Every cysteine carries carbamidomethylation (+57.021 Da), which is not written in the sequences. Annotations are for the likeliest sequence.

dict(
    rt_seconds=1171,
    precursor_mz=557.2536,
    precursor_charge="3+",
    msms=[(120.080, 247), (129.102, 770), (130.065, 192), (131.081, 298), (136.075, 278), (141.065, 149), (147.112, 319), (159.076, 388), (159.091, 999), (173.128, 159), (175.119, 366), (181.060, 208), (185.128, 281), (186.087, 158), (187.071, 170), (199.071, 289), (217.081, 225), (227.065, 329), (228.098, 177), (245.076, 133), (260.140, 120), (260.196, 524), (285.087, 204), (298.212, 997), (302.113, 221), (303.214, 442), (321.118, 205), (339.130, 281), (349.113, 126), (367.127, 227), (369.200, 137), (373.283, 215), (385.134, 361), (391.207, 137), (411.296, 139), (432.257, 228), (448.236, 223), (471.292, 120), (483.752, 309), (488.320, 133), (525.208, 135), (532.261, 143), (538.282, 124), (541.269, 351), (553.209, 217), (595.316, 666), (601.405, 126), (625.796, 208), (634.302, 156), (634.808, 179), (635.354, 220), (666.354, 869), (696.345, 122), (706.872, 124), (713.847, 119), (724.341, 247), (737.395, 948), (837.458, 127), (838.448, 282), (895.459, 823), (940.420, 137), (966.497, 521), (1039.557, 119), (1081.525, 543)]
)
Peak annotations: 159.091 imm(W); 737.395 y6; 666.354 y5; 895.459 y8; 595.316 y4; 1081.525 y10; 966.497 y9; 303.214 y2; 159.076 GT internal; 175.119 y1; 385.134 b4-H2O; 541.269 y10^2+; 227.065 b2-H2O; 483.752 y9^2+; 131.081 GT-CO internal; 838.448 y7; 136.075 imm(Y); 432.257 y3; 217.081 a2; 448.236 y8^2+; 302.113 WD internal; 625.796 y11-NH3^2+; 634.808 y11^2+ isotope; 187.071 DA internal; 634.302 y11^2+; 141.065 GT-H2O internal; 532.261 y10-H2O^2+; 369.200 y6^2+; 245.076 b2
Candidates, best first:
1) EDGTWDAGTAAYEKR (confidence 0.99)
Precursor mass error: +0.6 ppm; Matched intensity: 58%; Bond coverage: 12 of 14; From protein: Pyruvate:ferredoxin oxidoreductase (nifJ, E6MEU9); Protein positions: 668-682; Species: Pseudoramibacter alactolyticus; Neutral mass: 1668.739 Da; Residues whose order the peaks leave open: E1-D2, G3-T4

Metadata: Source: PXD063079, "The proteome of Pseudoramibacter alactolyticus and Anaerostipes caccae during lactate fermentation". The study covers Anaerostipes caccae and Pseudoramibacter alactolyticus. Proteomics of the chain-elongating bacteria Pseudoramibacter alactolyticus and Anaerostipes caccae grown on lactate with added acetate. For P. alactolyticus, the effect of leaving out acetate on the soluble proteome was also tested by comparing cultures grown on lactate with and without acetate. The sample: material: cells; time: mid-exponential phase. The digesting enzyme was trypsin. Instrument: Q Exactive (fragmentation by HCD).